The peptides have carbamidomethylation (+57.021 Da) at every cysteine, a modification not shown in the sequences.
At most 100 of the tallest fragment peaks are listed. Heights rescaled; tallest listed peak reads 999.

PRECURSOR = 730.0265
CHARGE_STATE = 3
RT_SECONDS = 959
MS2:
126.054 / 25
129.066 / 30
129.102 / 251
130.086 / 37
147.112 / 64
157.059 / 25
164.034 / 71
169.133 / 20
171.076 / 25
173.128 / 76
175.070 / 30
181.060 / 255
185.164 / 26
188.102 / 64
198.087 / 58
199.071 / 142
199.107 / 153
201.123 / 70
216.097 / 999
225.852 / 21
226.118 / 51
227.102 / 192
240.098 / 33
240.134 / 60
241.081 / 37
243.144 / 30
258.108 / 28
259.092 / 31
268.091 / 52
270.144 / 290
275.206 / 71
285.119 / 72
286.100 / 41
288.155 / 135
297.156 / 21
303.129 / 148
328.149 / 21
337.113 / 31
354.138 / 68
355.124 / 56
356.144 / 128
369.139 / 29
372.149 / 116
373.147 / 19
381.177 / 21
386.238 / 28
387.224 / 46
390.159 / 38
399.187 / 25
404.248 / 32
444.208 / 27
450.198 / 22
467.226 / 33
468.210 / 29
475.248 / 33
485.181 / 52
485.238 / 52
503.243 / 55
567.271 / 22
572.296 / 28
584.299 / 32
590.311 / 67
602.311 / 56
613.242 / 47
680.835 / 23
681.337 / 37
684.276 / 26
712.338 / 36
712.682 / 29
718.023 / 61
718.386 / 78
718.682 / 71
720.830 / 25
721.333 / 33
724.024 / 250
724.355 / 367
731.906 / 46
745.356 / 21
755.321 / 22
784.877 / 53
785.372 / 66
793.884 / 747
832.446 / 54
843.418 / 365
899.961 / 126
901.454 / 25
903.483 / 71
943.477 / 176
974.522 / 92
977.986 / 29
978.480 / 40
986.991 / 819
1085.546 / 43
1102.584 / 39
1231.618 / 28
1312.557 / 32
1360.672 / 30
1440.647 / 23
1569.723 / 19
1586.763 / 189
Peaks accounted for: {"y1-H2O": 129.102, "y1-NH3": 130.086, "y1": 147.112, "internal-SS-H2O": 157.059, "internal-SI-CO": 173.128, "internal-SS": 175.070, "a2": 188.102, "b2-H2O": 198.087, "b2-NH3": 199.071, "internal-PE-CO": 199.107, "internal-SI": 201.123, "b2": 216.097, "internal-PE": 227.102, "internal-EQ-H2O": 240.098, "internal-EE-H2O": 241.081, "internal-NK": 243.144, "internal-EQ": 258.108, "internal-EE": 259.092, "internal-SSI-H2O": 270.144, "y2": 275.206, "b3-H2O": 285.119, "b3-NH3": 286.100, "internal-SSI": 288.155, "b3": 303.129, "internal-PEE": 356.144, "b4-H2O": 372.149, "y3-H2O": 386.238, "y3-NH3": 387.224, "b4": 390.159, "y3": 404.248, "internal-KGEE": 444.208, "a5": 475.248, "b5-H2O": 485.238, "b5": 503.243, "y5-H2O": 572.296, "b6-H2O": 584.299, "y5": 590.311, "b6": 602.311, "internal-PEEEQ": 613.242, "y12++": 680.835, "y12++ iso1": 681.337, "internal-PEEEQA": 684.276, "precursor-H2O+++": 724.024, "precursor-NH3+++": 724.355, "y13++": 745.356, "y14-H2O++": 784.877, "y14-NH3++": 785.372, "y14++": 793.884, "y7": 832.446, "y15++": 843.418, "y16++": 899.961, "y8": 903.483, "y17++": 943.477, "y9": 974.522, "y18-H2O++": 977.986, "y18-NH3++": 978.480, "y18++": 986.991, "y10-NH3": 1085.546, "y10": 1102.584, "y11": 1231.618, "y12": 1360.672, "y14-NH3": 1569.723, "y14": 1586.763}
Rank 1: SQSSIVPEEEQAANKGEEKK
Confidence in the match: 99%
PTMs: none; Molecular formula: C90H150N26O37; Calculated monoisotopic mass: 2187.0655 Da; Precursor mass error: -3.6 ppm; Cleavages seen: 16 of 19; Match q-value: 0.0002; Organism: Homo sapiens; Residues the ladder does not order: S1-Q2, N14-K15, G16-E17

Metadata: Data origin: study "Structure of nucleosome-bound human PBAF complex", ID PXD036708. The sample was prepared from Homo sapiens. Recorded for this sample: strain: Expi293F; material: purified recombinant PBAF complex bound to acetylated nucleosome; treatment: DSS cross-linking with ADP-BeF3. Digested with trypsin. Mass spectrometer: Q Exactive. Fragmentation method: HCD.